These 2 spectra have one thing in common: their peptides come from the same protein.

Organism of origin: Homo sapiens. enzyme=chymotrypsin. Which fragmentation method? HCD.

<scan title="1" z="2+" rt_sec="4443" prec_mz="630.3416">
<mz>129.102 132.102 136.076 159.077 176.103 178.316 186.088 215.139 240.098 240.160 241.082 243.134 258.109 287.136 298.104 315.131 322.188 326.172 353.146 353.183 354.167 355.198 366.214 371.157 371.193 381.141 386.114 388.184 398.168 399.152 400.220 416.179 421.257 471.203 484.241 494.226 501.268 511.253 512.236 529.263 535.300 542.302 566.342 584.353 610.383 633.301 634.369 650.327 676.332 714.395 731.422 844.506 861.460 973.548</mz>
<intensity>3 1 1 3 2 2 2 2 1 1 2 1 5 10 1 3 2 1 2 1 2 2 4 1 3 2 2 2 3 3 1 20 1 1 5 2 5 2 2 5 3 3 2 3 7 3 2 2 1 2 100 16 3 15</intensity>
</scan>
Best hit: TGQEIPVNVRF - 99%
Annotated peaks: {"b2": 159.077, "internal GQ": 186.088, "internal EI-CO": 215.139, "internal QE-H2O": 240.098, "internal EI": 243.134, "internal QE": 258.109, "b3": 287.136, "internal GQE": 315.131, "y2": 322.188, "internal QEI-H2O": 353.183, "y6++": 366.214, "internal QEI": 371.193, "a4": 388.184, "b4-H2O": 398.168, "b4-NH3": 399.152, "b4": 416.179, "y3": 421.257, "a5": 501.268, "b5-H2O": 511.253, "b5-NH3": 512.236, "b5": 529.263, "y4": 535.300, "y9-H2O++": 542.302, "internal PVNVR": 566.342, "y5": 634.369, "y6-NH3": 714.395, "y6": 731.422, "y7": 844.506, "y8": 973.548}

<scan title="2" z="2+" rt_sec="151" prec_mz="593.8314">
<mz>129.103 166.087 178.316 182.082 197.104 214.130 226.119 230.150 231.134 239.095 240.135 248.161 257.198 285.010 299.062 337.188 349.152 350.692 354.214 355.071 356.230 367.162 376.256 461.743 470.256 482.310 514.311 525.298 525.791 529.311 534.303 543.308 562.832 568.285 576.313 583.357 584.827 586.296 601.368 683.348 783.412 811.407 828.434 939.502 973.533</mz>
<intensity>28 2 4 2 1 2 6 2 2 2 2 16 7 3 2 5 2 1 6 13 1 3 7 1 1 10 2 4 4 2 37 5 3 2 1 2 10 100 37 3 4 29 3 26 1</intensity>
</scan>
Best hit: GRLGSDPQKKT - 99%
Annotated peaks: {"b2-NH3": 197.104, "b2": 214.130, "internal PQ": 226.119, "y2-H2O": 230.150, "y2-NH3": 231.134, "y2": 248.161, "internal KK": 257.198, "internal PQK": 354.214, "y3": 376.256, "b9-NH3++": 461.743, "b9++": 470.256, "internal PQKK": 482.310, "b10-H2O++": 525.298, "b10-NH3++": 525.791, "b10++": 534.303, "b6-H2O": 568.285, "y5-H2O": 583.357, "precursor-H2O++": 584.827, "b6": 586.296, "y5": 601.368, "b7": 683.348, "a8": 783.412, "b8": 811.407, "b9": 939.502, "y9": 973.533}

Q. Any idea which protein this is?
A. Cytosolic non-specific dipeptidase (CNDP2, Q96KP4).

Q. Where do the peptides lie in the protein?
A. GRLGSDPQKKT (83-93), TGQEIPVNVRF (150-160).

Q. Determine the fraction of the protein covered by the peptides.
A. 22 of 475 amino acid residues (5%).